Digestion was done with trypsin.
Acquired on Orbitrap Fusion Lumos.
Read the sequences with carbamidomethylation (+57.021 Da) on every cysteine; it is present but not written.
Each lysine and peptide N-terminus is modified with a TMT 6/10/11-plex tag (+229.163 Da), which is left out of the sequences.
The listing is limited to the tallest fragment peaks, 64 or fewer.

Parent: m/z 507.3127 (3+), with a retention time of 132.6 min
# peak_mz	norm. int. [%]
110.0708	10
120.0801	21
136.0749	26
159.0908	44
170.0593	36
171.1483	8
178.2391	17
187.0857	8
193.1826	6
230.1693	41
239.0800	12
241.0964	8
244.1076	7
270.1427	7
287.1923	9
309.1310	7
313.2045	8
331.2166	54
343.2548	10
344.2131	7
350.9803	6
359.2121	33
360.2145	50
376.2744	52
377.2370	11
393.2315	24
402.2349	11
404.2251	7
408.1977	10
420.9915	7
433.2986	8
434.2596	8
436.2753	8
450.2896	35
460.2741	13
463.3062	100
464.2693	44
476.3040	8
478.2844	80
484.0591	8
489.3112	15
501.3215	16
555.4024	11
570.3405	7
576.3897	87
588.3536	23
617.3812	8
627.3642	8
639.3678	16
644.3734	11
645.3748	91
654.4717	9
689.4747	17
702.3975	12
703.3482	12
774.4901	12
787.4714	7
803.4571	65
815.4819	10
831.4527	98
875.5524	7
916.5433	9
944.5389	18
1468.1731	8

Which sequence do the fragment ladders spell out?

In neutral form, the 3+ precursor at m/z 507.3127 has a mass of 1518.916 Da.

y series, C-terminal residue first, counted from water plus a proton (19.018):
y1 376.2744: +357.2566 = K(+229.16)
y2 463.3062: +87.0318 = S
y3 576.3897: +113.0835 = L/I
y4 689.4747: +113.0850 = L/I
y5 875.5524: +186.0777 = W
Difference between MH+ and the last y ion: 644.37 = a gap, not read here

b-ion series, N-terminus onward, starting at 1.007 (a proton):
b1 287.1923: +286.1850 = G with the terminal +229.16
b3 501.3215: +214.1292 = a gap that could be L/I + T
b4 588.3536: +87.0321 = S
b5 645.3748: +57.0212 = G
b6 831.4527: +186.0779 = W
b7 944.5389: +113.0862 = L/I
What remains between the final b ion and the whole peptide (MH+, less water)? 557.37 = a gap, not read here

Putting the steps together: G<214.1292>SGWLLSK. This is not a full sequence. L stands for leucine or isoleucine, which have the same mass.

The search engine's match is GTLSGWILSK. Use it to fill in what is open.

Gap 214.1292 -> TL (214.132)
Its calculated mass is 1518.918 Da, and the precursor gives 1518.916.

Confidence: very strong
Identified fragments: [(159.0908, "W immonium"), (230.1693, "whole tag"), (244.1076, "internal GW"), (287.1923, "b1"), (376.2744, "y1"), (463.3062, "y2"), (501.3215, "b3"), (570.3405, "b4-H2O"), (576.3897, "y3"), (588.3536, "b4"), (617.3812, "a5"), (627.3642, "b5-H2O"), (645.3748, "b5"), (689.4747, "y4"), (803.4571, "a6"), (831.4527, "b6"), (875.5524, "y5"), (916.5433, "a7"), (944.5389, "b7")]